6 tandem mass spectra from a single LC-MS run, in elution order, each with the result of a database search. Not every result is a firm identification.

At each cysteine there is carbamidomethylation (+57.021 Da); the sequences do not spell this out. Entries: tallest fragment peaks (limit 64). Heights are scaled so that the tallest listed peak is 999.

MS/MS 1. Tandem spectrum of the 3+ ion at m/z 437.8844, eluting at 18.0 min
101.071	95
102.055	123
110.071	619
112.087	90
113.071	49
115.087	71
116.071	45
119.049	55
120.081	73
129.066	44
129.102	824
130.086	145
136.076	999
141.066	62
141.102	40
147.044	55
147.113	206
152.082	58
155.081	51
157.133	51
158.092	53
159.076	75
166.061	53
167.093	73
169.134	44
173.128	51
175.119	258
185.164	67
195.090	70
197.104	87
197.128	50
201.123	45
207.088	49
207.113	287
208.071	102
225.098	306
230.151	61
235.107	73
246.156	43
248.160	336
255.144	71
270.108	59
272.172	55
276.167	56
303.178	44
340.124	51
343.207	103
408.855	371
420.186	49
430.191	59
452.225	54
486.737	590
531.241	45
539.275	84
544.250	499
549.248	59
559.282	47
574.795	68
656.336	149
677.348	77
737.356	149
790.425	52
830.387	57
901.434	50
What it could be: unknown

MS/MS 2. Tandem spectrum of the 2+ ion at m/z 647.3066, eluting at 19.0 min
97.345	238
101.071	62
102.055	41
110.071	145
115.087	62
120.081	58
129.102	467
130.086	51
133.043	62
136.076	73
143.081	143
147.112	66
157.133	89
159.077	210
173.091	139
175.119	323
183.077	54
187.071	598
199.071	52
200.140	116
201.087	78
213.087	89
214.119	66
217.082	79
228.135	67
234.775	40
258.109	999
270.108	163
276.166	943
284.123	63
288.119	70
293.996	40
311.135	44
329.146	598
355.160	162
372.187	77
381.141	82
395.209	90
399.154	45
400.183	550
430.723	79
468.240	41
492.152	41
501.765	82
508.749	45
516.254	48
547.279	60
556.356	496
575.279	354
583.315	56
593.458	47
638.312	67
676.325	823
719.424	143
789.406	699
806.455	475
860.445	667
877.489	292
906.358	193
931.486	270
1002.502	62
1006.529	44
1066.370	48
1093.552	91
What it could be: unidentified
Seems to contain ions of: EASEASYPGVKR, 2+, precursor 647.33. Ions: y1 at 175.119 | b2 at 201.087 | b3 at 288.119 | y5 at 556.356 | y6 at 719.424 | y7 at 806.455 | y8 at 877.489 | y9 at 1006.529

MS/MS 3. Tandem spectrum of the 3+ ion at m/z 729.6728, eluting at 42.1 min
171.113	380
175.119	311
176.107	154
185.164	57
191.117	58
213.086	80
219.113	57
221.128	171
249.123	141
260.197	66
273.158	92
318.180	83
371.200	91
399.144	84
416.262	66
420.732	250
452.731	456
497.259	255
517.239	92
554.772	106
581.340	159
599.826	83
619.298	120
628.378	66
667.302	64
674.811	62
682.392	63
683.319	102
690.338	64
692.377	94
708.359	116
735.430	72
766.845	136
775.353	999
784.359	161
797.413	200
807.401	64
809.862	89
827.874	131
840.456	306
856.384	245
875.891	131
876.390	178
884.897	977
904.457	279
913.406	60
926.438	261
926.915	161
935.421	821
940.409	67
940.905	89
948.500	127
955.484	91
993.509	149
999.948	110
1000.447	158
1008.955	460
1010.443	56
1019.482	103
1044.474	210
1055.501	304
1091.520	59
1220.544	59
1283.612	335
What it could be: no peptide assigned

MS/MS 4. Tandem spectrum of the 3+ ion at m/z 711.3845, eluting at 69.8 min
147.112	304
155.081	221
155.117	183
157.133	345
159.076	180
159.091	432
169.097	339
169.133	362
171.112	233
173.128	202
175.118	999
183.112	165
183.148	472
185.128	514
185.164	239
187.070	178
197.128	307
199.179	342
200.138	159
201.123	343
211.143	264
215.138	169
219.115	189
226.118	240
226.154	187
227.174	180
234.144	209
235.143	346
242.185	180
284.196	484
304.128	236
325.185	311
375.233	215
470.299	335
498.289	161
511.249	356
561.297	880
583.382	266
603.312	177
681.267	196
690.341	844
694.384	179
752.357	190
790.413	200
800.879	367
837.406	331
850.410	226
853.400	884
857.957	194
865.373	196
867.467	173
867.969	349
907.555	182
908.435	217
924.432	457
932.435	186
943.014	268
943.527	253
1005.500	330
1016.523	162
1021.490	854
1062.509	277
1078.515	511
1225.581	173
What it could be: not identified

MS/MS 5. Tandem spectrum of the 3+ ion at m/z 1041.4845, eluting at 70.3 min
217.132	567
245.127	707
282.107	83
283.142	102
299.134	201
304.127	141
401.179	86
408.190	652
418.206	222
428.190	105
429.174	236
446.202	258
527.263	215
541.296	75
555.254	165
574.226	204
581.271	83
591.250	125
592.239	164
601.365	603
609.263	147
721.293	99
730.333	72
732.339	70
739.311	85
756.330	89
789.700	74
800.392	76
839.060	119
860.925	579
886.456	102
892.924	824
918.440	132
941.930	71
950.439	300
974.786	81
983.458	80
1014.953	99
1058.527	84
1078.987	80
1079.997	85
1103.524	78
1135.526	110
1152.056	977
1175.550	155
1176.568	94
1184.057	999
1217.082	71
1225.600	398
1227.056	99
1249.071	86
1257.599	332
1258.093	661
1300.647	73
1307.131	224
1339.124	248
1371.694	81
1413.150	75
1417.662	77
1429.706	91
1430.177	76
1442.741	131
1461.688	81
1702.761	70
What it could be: none found

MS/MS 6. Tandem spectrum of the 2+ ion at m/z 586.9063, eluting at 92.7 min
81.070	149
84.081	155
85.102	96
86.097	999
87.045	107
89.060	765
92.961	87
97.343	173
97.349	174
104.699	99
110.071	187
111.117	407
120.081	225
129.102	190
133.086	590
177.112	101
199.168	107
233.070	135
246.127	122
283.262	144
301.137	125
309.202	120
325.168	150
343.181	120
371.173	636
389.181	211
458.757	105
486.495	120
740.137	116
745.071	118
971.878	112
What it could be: not identified

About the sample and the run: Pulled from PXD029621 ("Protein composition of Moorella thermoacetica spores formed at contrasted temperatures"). Derived from Moorella thermoacetica ATCC 39073. The sample: strain: ATCC 39073; material: spores; treatment: sporulation at 55 °C; medium: meat liver agar; extract: total spore protein extract. Digestion was done with trypsin. Acquisition: HCD on Exactive Plus.